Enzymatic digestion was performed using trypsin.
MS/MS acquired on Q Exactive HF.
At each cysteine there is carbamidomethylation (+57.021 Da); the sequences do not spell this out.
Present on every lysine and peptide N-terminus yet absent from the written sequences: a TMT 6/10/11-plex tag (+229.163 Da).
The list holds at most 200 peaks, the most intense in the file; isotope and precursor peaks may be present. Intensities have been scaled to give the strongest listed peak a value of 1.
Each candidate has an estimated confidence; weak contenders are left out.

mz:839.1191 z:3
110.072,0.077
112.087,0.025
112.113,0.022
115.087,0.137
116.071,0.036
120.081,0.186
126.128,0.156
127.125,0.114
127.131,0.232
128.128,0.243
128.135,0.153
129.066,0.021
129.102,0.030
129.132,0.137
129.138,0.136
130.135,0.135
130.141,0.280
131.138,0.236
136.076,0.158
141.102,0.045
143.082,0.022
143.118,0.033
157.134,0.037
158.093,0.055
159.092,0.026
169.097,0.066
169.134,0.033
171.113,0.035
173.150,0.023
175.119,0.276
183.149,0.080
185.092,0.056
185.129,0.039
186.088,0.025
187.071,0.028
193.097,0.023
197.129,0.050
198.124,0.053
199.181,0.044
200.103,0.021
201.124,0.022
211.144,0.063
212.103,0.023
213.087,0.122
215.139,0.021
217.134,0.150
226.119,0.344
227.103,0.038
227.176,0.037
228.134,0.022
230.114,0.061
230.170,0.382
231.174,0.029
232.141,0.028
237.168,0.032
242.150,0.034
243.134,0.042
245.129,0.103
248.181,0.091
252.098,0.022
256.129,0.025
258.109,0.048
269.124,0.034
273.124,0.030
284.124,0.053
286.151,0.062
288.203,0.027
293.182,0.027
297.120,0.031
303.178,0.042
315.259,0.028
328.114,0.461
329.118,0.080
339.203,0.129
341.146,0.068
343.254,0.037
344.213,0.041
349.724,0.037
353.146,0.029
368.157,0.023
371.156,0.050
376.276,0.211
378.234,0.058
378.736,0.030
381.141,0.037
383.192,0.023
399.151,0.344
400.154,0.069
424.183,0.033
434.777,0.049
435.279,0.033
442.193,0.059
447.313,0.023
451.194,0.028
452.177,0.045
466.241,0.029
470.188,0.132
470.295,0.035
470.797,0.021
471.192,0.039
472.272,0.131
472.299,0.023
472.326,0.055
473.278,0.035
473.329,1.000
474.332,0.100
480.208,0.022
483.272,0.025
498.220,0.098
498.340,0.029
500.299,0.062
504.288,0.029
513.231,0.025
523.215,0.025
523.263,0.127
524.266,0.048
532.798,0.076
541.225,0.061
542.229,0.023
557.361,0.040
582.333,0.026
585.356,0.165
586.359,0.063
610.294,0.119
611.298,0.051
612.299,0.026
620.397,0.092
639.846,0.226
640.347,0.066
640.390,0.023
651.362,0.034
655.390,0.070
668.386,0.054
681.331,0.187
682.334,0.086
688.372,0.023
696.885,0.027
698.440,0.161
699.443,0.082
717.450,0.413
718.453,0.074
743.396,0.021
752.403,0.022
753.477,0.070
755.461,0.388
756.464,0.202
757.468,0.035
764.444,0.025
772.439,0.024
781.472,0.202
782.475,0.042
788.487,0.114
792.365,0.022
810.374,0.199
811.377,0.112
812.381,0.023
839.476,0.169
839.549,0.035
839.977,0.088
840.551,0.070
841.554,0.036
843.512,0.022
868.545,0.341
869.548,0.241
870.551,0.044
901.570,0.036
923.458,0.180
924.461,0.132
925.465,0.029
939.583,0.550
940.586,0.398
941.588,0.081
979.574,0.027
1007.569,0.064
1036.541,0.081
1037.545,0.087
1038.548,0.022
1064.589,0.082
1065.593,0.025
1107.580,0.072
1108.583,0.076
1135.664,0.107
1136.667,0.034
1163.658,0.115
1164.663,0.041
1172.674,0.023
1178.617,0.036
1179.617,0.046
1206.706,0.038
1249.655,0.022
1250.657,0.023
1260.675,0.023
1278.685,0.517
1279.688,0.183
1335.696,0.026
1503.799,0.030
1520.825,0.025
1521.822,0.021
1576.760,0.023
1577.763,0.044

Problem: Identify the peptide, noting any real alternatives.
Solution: {"NQLLGLAPDDAAALLEASGYQR": 0.99}

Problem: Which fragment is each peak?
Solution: immonium R-NH3 at 112.087; tag reporter at 126.128; tag reporter at 127.125; tag reporter at 127.131; tag reporter at 128.128; tag reporter at 128.135; tag reporter at 129.132; tag reporter at 129.138; tag reporter at 130.135; tag reporter at 130.141; tag reporter at 131.138; immonium Y at 136.076; y1-NH3 at 158.093; y1 at 175.119; cleaved tag at 230.170; cleaved tag M+1 at 231.174; int GLA at 242.150; int DAA at 258.109; int APD at 284.124; y2-NH3 at 286.151; y2 at 303.178; int PDD at 328.114; int PDD M+1 at 329.118; int GLAP at 339.203; b1 at 344.213; int APDD at 399.151; int APDD M+1 at 400.154; y3 at 466.241; int PDDAA at 470.188; int PDDAA M+1 at 471.192; b2 at 472.272; b2 M+1 at 473.278; y4 at 523.263; y4 M+1 at 524.266; int PDDAAA at 541.225; int PDDAAA M+1 at 542.229; a3 at 557.361; b3 at 585.356; b3 M+1 at 586.359; y5 at 610.294; y5 M+1 at 611.298; y5 M+2 at 612.299; y6 at 681.331; y6 M+1 at 682.334; b4 at 698.440; b4 M+1 at 699.443; b5 at 755.461; b5 M+1 at 756.464; b5 M+2 at 757.468; y7-H2O at 792.365; y7 at 810.374; y7 M+1 at 811.377; y7 M+2 at 812.381; a6 at 840.551; a6 M+1 at 841.554; b6 at 868.545; b6 M+1 at 869.548; b6 M+2 at 870.551; y8 at 923.458; y8 M+1 at 924.461; y8 M+2 at 925.465; b7 at 939.583; b7 M+1 at 940.586; b7 M+2 at 941.588; y9 at 1036.541; y9 M+1 at 1037.545; y9 M+2 at 1038.548; y10 at 1107.580; y10 M+1 at 1108.583; y11 at 1178.617; y11 M+1 at 1179.617; y12 at 1249.655; y12 M+1 at 1250.657; y15 at 1576.760; y15 M+1 at 1577.763

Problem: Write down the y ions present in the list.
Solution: y1, y2, y3, y4, y5, y6, y7, y8, y9, y10, y11, y12 and y15.